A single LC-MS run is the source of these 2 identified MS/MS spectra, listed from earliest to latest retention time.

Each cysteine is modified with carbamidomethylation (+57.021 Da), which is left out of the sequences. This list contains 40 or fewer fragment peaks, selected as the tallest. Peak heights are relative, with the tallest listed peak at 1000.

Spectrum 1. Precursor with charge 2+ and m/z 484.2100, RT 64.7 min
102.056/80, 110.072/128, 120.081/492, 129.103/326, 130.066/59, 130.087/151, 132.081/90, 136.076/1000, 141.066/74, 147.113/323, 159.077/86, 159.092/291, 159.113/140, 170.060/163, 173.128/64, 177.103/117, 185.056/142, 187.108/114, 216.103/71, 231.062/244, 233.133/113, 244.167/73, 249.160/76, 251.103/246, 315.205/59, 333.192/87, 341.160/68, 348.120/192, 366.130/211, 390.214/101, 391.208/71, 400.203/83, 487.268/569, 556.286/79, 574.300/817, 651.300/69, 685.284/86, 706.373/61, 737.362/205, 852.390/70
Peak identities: 129.103 [y1-H2O], 130.087 [y1-NH3], 136.076 [imm. Y], 147.113 [y1], 159.092 [imm. W], 231.062 [b2], 251.103 [int. YS], 333.192 [y2], 341.160 [int. PGW], 366.130 [a3], 390.214 [y3], 487.268 [y4], 556.286 [y5-H2O], 574.300 [y5], 737.362 [y6], 852.390 [y7]
Assignment: DN[Deamidated]YSPGWK (confidence 90%)
Molecular formula: C44H58N10O15; Calculated monoisotopic mass: 966.4083 Da; Error: -3.0 ppm; Cleavages seen: 7 of 7; From protein: Bifunctional glutamate/proline--tRNA ligase (EPRS1, P07814); Protein positions: 1347-1354

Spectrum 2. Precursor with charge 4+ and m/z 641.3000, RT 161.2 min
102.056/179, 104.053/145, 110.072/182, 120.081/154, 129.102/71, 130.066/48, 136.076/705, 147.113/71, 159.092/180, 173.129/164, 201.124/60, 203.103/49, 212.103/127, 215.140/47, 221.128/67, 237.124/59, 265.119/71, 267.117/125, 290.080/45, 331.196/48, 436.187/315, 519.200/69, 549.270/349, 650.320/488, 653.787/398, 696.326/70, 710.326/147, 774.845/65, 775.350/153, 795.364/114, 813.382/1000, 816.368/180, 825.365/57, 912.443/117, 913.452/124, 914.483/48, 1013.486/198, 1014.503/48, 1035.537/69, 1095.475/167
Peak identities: 102.056 [imm. E], 104.053 [imm. M], 110.072 [imm. H], 129.102 [y1-H2O], 130.066 [y2-NH3++], 136.076 [imm. Y], 147.113 [y1], 173.129 [int. TV-CO], 201.124 [int. TV], 212.103 [int. PN], 215.140 [int. TL], 237.124 [int. YT-CO], 265.119 [int. YT], 267.117 [a2], 290.080 [int. CE], 436.187 [y3], 519.200 [b4], 549.270 [y4], 650.320 [y5], 653.787 [b11++], 710.326 [b12++], 774.845 [b13++], 775.350 [b13++ 13C], 795.364 [y6-H2O], 813.382 [y6], 816.368 [b14-H2O++], 825.365 [b14++], 912.443 [y7], 913.452 [y7 13C], 1013.486 [y8], 1095.475 [b9]
Assignment: MYSHPLHNDPNLETVYTLCEK as its M+1 isotope (confidence 90%)
Molecular formula: C112H169N29O36S2; Calculated monoisotopic mass: 2560.1726 Da; Cleavages seen: 11 of 20; From protein: Exosome RNA helicase MTR4 (MTREX, P42285); Protein positions: 804-824

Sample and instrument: This sample is of Homo sapiens origin. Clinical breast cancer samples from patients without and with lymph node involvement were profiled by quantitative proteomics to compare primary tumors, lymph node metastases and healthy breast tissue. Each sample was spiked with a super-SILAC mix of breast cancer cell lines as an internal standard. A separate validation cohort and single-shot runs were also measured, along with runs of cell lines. Sample details: material: cell line. Proteolysis: trypsin. Fragmentation technique: HCD.